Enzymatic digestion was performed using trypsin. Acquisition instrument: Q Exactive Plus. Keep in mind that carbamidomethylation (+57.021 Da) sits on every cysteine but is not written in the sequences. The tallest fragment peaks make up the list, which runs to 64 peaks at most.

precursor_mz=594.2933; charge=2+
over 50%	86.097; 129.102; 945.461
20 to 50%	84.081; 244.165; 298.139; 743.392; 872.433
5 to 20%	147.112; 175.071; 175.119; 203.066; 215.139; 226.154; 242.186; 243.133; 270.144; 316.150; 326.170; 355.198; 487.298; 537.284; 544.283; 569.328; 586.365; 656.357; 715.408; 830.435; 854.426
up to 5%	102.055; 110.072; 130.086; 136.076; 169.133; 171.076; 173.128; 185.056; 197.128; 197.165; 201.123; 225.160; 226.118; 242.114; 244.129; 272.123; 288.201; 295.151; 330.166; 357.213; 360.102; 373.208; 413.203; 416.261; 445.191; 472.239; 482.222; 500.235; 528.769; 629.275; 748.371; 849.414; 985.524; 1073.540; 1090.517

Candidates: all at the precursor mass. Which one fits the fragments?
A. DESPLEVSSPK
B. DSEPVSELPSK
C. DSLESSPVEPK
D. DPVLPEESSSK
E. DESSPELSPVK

Choice C, DSLESSPVEPK.

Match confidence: firm, 99%
Peak assignments: imm. K-17 84.081 | imm. L/I 86.097 | imm. E 102.055 | y1-18 129.102 | y1-17 130.086 | y1 147.112 | internal PV-28 169.133 | internal SL-28 173.128 | a2 175.071 | b2-18 185.056 | internal PV 197.128 | internal SL 201.123 | b2 203.066 | internal LE-28 215.139 | y2-18 226.154 | internal LE 243.133 | y2 244.165 | internal SSP 272.123 | b3-18 298.139 | b3 316.150 | internal PVE 326.170 | internal SLE 330.166 | y3-18 355.198 | y3 373.208 | internal SPVE 413.203 | b4 445.191 | y5 569.328 | y6 656.357 | y7 743.392 | y8-18 854.426 | y8 872.433 | y9 985.524
Probable co-eluting peptide: LKDDEVAQLR, 2+, precursor 593.83. Ions: y1 175.119 | b2 242.186 | y2 288.201 | b3 357.213 | y3 416.261 | b4 472.239 | y4 487.298 | y5 586.365 | y6 715.408 | y7 830.435 | y8 945.461